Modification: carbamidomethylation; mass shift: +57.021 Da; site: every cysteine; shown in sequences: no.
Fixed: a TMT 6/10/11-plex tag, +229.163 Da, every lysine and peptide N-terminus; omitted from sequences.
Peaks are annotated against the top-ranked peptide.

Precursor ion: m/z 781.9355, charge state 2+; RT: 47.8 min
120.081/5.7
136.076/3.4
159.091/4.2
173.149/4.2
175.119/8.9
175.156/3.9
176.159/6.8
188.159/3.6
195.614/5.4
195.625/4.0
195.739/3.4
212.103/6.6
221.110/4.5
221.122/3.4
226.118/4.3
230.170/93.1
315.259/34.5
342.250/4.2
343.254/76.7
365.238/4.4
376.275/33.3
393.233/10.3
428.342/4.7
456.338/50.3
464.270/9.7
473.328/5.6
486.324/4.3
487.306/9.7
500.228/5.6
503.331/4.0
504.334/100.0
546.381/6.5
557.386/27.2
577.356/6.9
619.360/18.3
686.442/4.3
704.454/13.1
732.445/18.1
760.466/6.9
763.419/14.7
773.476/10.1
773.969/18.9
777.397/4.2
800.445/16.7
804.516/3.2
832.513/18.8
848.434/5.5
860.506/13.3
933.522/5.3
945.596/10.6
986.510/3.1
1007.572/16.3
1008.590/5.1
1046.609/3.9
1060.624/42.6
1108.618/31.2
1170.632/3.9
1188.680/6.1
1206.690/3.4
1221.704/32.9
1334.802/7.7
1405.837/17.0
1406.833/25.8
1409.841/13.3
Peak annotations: y1 175.119, y7 800.445, y9 986.510, y11 1170.632, b1 393.233, b2 464.270, b3 577.356, b5 763.419, b7 933.522, b8 1046.609, y4-NH3 500.228, a1 365.238, immonium Y 136.076, tag ion 230.170
Proposed peptides:
1. YAIADLGLPNMR (90%)
PTMs: only the fixed ones
Monoisotopic mass: 1561.8489 Da
Share of listed intensity explained: 20%
Backbone bonds with an ion: 7 of 11
From protein: Ribosomal RNA small subunit methyltransferase G (rsmG, A0ABX6NAC0)
Protein positions: 126-137
Organism: Oceanidesulfovibrio marinus
Precursor neutral mass: 1561.856 Da
Residues the ladder does not order: A4-D5, L6-G7, P9-M11

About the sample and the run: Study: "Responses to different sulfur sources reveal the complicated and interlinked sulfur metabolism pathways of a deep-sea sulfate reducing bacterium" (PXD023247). Origin (species): Oceanidesulfovibrio marinus. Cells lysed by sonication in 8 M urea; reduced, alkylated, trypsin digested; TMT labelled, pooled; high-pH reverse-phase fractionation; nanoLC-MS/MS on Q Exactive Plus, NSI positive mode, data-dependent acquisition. Conditions of this sample: run type: fraction series; strain: CS1; material: cells. The protein sample was treated with trypsin for digestion. Instrument: Q Exactive Plus, HCD.